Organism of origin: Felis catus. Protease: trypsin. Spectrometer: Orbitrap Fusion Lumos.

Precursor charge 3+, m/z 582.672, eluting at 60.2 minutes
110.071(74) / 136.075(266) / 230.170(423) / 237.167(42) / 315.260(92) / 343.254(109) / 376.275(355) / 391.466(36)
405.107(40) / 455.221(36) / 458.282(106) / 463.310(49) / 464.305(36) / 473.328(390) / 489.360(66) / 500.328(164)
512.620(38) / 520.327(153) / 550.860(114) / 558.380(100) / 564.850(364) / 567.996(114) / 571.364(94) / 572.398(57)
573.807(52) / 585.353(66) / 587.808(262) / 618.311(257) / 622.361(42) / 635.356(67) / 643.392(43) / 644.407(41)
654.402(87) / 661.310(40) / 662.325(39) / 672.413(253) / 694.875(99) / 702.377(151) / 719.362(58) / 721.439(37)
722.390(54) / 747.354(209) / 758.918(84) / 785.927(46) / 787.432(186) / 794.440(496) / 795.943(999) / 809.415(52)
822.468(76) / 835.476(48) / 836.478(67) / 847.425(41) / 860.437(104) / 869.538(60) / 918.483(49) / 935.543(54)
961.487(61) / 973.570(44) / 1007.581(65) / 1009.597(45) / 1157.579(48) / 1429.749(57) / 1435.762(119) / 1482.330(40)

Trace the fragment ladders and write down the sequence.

The 3+ precursor at m/z 582.672 corresponds to a neutral mass of 1744.994 Da.

y ions read from the C-terminal end; the starting point is water plus a proton (19.018):
y1 376.275: +357.257 = K(+229.16)
y2 473.328: +97.053 = P
y3 572.398: +99.070 = V
From the final y ion to the whole peptide (MH+): 1173.60 = a stretch that the mass alone does not identify

b series, N-terminal residue first, counted from a proton (1.007):
b1 343.254: +342.247 = L/I with the terminal +229.16
b3 618.311: +275.057 = a gap that could be C(+57.02) + D
b4 747.354: +129.043 = E
b5 860.437: +113.083 = L/I
b6 961.487: +101.050 = T

Across the two ladders, b 961.487 to the complement of y 572.398: 213.12 = a gap that could be G + R, or N + V

Sequence with mass gaps: (tmt)-L[275.057 Da]ELT[213.12 Da]VPK(tmt). Any L could be I.

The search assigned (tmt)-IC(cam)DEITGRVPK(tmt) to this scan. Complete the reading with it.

275.057 = C(cam)D (calculated 275.058)
213.12 = GR (calculated 213.123)
Peptide mass: 1744.991 Da (calculated).

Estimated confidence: almost certain
Assignments: y1 at 376.275, y2 at 473.328, y2^2 at 237.167, y3 at 572.398, y7^2 at 500.328, y8^2 at 564.850, y9^2 at 622.361, y10^2 at 702.377, b1 at 343.254, b3 at 618.311, b4 at 747.354, b5 at 860.437, b6 at 961.487, b8^2 at 587.808, y6-NH3 at 869.538, b8-NH3 at 1157.579, a1 at 315.260, a4 at 719.362, internal C(cam)DE at 405.107, intact tag at 230.170